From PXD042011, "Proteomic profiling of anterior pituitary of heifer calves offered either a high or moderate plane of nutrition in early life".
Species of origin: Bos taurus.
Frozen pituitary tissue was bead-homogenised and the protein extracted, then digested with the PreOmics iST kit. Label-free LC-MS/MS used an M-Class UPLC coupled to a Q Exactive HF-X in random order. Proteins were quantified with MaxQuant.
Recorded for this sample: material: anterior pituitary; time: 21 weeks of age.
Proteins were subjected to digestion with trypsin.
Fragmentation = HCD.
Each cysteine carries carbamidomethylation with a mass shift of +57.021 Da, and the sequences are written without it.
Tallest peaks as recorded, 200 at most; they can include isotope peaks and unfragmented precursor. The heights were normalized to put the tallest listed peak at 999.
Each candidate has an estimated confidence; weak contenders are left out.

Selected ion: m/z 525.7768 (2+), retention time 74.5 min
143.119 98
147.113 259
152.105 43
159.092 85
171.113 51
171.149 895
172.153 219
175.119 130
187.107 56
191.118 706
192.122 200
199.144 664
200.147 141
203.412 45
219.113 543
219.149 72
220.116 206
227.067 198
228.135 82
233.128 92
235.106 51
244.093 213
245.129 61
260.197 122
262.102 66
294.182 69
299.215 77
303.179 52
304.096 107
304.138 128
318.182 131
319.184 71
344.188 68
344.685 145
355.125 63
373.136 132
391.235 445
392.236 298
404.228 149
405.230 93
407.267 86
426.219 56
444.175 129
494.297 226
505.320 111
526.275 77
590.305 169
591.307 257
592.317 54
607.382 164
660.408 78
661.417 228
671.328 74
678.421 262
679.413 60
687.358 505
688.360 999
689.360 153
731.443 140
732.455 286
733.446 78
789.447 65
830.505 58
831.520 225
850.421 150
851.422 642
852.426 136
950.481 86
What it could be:
  (+42.01)-SDQALSFLK (confident)
PTMs: acetylation on the N-terminus; Molecular formula: C47H75N11O16; Precursor mass error: -0.3 ppm; Intensity explained: 14%; Cleavages seen: 6 of 8; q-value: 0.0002; Protein match: ADP/ATP translocase 1 (SLC25A4, P02722); Observed mass: 1049.539 Da
Peak assignments:
mz,ion
678.421,y6+
147.113,y1+
494.297,y4+
227.067,b2-H2O+
607.382,y5+
373.136,b3+
444.175,b4+
260.197,y2+
407.267,y3+
660.408,y6-H2O+
789.447,y7-NH3+
355.125,b3-H2O+